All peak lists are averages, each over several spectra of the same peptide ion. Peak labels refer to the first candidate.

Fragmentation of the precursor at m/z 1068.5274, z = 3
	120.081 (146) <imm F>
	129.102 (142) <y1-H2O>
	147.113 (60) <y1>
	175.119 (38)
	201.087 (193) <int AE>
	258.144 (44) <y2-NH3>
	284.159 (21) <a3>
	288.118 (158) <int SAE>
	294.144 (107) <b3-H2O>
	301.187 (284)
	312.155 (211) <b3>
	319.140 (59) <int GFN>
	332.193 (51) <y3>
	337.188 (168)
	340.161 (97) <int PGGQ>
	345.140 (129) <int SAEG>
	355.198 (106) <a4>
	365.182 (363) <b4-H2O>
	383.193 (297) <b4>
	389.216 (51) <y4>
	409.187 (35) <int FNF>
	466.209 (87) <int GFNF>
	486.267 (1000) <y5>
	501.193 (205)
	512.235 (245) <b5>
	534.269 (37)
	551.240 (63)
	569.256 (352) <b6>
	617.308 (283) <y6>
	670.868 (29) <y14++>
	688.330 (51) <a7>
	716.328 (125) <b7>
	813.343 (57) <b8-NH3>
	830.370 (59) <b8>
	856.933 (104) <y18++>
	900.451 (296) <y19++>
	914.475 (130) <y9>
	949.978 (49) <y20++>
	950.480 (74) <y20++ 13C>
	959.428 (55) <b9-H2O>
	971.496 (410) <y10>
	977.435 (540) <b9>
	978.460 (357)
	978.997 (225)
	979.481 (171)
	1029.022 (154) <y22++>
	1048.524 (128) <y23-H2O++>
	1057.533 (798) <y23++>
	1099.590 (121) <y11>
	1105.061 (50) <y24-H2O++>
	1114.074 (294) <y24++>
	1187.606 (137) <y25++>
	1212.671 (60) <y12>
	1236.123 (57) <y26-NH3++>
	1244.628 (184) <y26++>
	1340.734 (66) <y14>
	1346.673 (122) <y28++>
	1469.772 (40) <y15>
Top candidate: E(pyro)LSAEGFNFIGTGVSGGEEGALKGPSIMPGGQK (confidence 99%)
PTMs: cyclisation to pyroglutamate on E1
Elemental formula: C140H219N37O47S
Calculated monoisotopic mass: 3202.5605 Da
Backbone bonds with an ion: 23 of 32
Organism: Escherichia coli
Residues the ladder does not order: E1-S3, T12-G13, G16-E18, G20-A21, P25-I27, G31-Q32

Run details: Taxon: Escherichia coli. Precursor fragmentation: HCD.